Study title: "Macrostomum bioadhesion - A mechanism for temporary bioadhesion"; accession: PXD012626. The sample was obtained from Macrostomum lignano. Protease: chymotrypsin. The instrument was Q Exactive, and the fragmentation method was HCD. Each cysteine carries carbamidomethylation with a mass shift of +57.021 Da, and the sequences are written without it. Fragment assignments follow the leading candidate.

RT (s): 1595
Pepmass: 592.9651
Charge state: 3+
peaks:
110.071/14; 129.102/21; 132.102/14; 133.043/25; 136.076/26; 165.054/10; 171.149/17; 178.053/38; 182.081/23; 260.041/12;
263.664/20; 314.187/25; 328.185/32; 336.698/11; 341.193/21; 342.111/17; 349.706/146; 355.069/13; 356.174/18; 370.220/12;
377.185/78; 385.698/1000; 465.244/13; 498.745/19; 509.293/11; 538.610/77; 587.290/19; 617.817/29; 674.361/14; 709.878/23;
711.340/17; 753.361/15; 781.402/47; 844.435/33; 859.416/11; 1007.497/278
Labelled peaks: y1 (182.081), y2 (342.111), y6 (781.402), y8 (1007.497), b3 (370.220), b4^2 (263.664), b5^2 (328.185), b6^2 (385.698), b8^2 (498.745), b4-17 (509.293), b6-17 (753.361), b6-17^2 (377.185), b10-17^2 (617.817), b11-17^2 (674.361), b12-17^2 (709.878), prec-17^3 (587.290), imm(C(cam)) (133.043), imm(Y) (136.076)
Rank 1: RNVREDPEVRIACY, 0.99
Mods: only the fixed ones | Calculated monoisotopic mass: 1775.8737 Da | Bond coverage: 7 of 13 | Residues whose order the peaks leave open: R1-V3, P7-E8, V9-A12